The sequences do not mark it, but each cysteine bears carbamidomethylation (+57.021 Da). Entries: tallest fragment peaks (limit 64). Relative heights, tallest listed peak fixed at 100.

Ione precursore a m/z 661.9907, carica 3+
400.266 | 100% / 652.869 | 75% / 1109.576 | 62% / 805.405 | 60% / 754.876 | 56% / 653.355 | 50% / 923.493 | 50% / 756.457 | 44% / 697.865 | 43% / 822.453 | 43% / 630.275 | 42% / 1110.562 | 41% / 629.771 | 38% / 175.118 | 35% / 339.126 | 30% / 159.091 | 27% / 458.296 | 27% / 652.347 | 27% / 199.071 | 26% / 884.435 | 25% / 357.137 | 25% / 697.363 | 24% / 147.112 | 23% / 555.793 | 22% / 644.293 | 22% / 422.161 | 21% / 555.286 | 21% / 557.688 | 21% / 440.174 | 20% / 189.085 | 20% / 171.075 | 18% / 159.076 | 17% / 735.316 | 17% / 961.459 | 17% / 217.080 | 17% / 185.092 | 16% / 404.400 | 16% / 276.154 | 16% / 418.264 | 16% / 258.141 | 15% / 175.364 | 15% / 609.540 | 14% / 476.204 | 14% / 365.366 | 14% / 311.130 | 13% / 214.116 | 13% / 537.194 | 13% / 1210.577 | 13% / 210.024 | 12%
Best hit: ESGTTDANVWTGLHDPKR - firm, 99%
Modified residues: none | Calculated monoisotopic mass: 1982.9446 Da | Mass error: +2.8 ppm | Share of listed intensity explained: 48% | Backbone bonds with an ion: 10 of 17 | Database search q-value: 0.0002 | Neutral mass: 1982.950 Da | Order not fixed by the main ion series: E1-S2, G3-T4, A7-V9, G12-L13, H14-D15, P16-K17
Interpreted peaks:
mz,ion
159.076,internal GT
159.091,immonium W
175.118,y1
189.085,a2
199.071,b2-H2O
214.116,internal NV
217.080,b2
357.137,b4-H2O
400.266,y3
555.286,y9^2+
555.793,y9^2+ iso1
652.347,y5
697.363,y12^2+
754.876,y13^2+
805.405,y14^2+
822.453,y7
884.435,y16^2+
923.493,y8
1109.576,y9

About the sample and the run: Experimental condition: strain: C57BL/6J; material: feces; treatment: 20% casein protein diet. The sample was digested using trypsin. Acquisition details: instrument Q Exactive HF, fragmentation HCD.